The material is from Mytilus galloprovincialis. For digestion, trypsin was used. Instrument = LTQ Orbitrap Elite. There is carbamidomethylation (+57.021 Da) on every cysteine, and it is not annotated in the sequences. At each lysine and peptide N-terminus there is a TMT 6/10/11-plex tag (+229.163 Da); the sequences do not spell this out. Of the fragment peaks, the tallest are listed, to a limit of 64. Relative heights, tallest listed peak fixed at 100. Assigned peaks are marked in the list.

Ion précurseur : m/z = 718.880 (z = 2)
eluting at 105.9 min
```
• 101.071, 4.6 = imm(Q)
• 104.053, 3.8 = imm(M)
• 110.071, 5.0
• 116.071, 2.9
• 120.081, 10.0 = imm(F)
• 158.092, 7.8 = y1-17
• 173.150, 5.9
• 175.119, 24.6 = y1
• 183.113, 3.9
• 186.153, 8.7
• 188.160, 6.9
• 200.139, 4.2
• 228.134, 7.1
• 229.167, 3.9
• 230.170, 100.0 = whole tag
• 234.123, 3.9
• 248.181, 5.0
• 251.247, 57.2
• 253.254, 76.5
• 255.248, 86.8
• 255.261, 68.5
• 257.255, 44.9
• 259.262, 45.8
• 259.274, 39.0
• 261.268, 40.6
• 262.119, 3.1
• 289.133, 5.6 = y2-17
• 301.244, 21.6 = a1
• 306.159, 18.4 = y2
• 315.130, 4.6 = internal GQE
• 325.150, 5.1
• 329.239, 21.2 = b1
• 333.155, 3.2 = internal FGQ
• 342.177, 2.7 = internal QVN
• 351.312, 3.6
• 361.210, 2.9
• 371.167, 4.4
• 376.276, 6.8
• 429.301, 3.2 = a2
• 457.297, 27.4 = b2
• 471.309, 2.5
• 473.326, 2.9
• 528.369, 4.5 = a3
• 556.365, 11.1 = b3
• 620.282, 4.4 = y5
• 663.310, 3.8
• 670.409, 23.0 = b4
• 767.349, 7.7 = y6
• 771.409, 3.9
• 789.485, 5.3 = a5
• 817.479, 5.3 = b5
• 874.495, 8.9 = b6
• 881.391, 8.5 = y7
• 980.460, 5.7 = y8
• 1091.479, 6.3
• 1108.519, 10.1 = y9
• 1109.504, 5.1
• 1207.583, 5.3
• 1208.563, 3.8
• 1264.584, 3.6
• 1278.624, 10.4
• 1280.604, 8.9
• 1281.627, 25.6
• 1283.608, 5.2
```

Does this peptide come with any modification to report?
No, none to report.

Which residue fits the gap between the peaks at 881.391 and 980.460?
That is a gap of 99.069, so it matches valine (V) (residue mass 99.068).

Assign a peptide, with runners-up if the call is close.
{"VQVNFGQEMR": "high, 99%"}

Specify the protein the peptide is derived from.
Tectonic-1/3 (MGAL_10B015279, A0A8B6HEQ9), residues 306 to 315.

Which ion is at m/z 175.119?
It is y1 at m/z 175.119: the last residue (R), charge 1+.

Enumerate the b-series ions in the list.
b1, b2, b3, b4, b5 and b6.